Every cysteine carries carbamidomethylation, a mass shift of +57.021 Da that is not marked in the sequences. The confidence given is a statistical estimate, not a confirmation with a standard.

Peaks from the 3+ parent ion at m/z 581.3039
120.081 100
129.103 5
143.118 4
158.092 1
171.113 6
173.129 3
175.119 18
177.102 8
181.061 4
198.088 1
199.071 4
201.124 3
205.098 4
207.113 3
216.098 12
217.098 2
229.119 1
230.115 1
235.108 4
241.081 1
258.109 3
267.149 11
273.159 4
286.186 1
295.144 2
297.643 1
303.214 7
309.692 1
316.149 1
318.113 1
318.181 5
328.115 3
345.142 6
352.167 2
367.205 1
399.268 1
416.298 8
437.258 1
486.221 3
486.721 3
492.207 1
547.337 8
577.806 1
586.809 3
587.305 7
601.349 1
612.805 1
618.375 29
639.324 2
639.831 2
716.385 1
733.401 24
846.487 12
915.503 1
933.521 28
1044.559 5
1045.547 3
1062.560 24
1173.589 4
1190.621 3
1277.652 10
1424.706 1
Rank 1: LGFFSQESLDAMIKR
Posterior probability: 0.99
Precursor mass error: +1.7 ppm; Bonds covered: 13 of 14; Order not fixed by the main ion series: L1-G2
What each peak is: 175.119 (y1); 303.214 (y2); 416.298 (y3); 547.337 (y4); 618.375 (y5); 309.692 (y5^2+); 733.401 (y6); 367.205 (y6^2+); 846.487 (y7); 933.521 (y8); 1062.560 (y9); 1190.621 (y10); 1277.652 (y11); 639.324 (y11^2+); 171.113 (b2); 318.181 (b3); 158.092 (y1-17); 286.186 (y2-17); 399.268 (y3-17); 601.349 (y5-17); 915.503 (y8-18); 1044.559 (y9-18); 1173.589 (y10-17); 586.809 (y10-18^2+); 587.305 (y10-17^2+); 143.118 (a2); 173.129 (internal-SL-28); 177.102 (internal-GF-28); 198.088 (internal-SQ-18); 201.124 (internal-SL); 205.098 (internal-GF); 207.113 (internal-FS-28); 216.098 (internal-SQ); 217.098 (internal-FS-18); 229.119 (internal-LD); 230.115 (internal-QE-28); 235.108 (internal-FS); 258.109 (internal-QE); 267.149 (internal-FF-28); 295.144 (internal-FF); 316.149 (internal-SLD); 318.113 (internal-DAM); 345.142 (internal-SQE); 352.167 (internal-GFF); 492.207 (internal-FSQE); 120.081 (imm. F); 639.831 (y11^2+ iso1)

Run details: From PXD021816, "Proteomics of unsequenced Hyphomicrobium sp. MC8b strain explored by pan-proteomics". Source species: Hyphomicrobium sp. MC8b. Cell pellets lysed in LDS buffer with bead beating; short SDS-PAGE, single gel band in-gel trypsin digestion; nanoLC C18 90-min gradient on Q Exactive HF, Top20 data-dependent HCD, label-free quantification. Recorded for this sample: strain: MC8b; material: cells; medium: mineral minimal medium; time: exponential phase; genome: PRJEB40967. For digestion, trypsin was used. Mass spectrometer used: Q Exactive HF.